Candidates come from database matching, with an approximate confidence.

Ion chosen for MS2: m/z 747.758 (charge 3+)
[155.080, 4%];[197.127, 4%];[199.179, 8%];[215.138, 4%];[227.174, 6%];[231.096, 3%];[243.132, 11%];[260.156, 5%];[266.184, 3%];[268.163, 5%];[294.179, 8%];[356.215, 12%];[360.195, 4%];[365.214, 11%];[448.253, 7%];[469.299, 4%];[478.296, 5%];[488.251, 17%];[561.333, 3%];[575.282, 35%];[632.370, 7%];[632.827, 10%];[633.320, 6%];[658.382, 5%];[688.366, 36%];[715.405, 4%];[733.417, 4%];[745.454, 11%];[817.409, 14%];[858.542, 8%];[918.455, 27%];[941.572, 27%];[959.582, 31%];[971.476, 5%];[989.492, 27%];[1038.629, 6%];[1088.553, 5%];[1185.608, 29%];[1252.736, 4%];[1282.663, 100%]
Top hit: LLGPPPGLLTPPVATELSQNAR - 99%
Mods: none
Molecular formula: C101H169N27O30
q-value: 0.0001
Protein: Cell cycle and apoptosis regulator protein 2 (CCAR2, Q8N163)
Taxon: Homo sapiens
Measured neutral mass: 2240.252 Da
Peptide ends: one end was not made by the enzyme
Assignments: internal GP at 155.080; internal PV at 197.127; a2+ at 199.179; internal LT at 215.138; b2+ at 227.174; internal TE at 231.096; internal EL at 243.132; b3-H2O+ at 266.184; internal LGP at 268.163; internal PPV at 294.179; y3+ at 360.195; internal LGPP at 365.214; b5+ at 478.296; y4+ at 488.251; y5+ at 575.282; b7+ at 632.370; y12-H2O++ at 632.827; y12-NH3++ at 633.320; y6+ at 688.366; b8+ at 745.454; y7+ at 817.409; b9+ at 858.542; y8+ at 918.455; b10-H2O+ at 941.572; b10+ at 959.582; y9-H2O+ at 971.476; y9+ at 989.492; b11-H2O+ at 1038.629; y10+ at 1088.553; y11+ at 1185.608; y12+ at 1282.663

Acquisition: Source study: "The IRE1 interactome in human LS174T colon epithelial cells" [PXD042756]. Source species: Homo sapiens. Recorded for this sample: strain: LS174T; material: colon epithelial cell line. Digestion enzyme: trypsin. Mass spectrometer used: Q Exactive. Charge deconvolution was applied to those fragments whose charge was readable.